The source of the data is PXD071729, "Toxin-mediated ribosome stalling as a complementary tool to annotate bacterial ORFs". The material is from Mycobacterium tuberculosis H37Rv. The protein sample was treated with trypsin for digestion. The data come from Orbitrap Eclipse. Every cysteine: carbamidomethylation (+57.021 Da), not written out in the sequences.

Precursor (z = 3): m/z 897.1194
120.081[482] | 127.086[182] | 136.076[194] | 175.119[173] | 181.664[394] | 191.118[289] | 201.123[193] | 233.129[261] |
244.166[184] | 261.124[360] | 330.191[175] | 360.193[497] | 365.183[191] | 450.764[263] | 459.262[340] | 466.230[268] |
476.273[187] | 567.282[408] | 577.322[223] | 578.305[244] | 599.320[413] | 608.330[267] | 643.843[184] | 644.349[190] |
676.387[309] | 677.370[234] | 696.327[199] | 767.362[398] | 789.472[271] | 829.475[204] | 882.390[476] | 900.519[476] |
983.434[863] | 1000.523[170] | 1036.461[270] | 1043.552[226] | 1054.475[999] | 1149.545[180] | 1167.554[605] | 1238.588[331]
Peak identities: 120.08 (imm. F); 136.08 (imm. Y); 191.12 (a2); 201.12 (internal VT); 233.13 (internal PY-28); 261.12 (internal PY); 360.19 (internal PYV); 365.18 (y2); 459.26 (internal PYVV); 466.23 (y3); 567.28 (y4); 578.31 (b5); 677.37 (b6); 696.33 (y5); 767.36 (y6); 882.39 (y7); 983.43 (y8); 1036.46 (y9-18); 1054.48 (y9); 1149.55 (y10-18); 1167.55 (y10); 1238.59 (y11)
What it could be:
#1 AFPYVVVTGIAMTTALATDAETTW[Dioxidation]K (90%)
Mods: dioxidation on W24 | Molecular formula: C122H189N27O39S | Mass error: +0.3 ppm | Bonds covered: 12 of 24 | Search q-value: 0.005 | Species: Mycobacterium tuberculosis | Precursor neutral mass: 2688.336 Da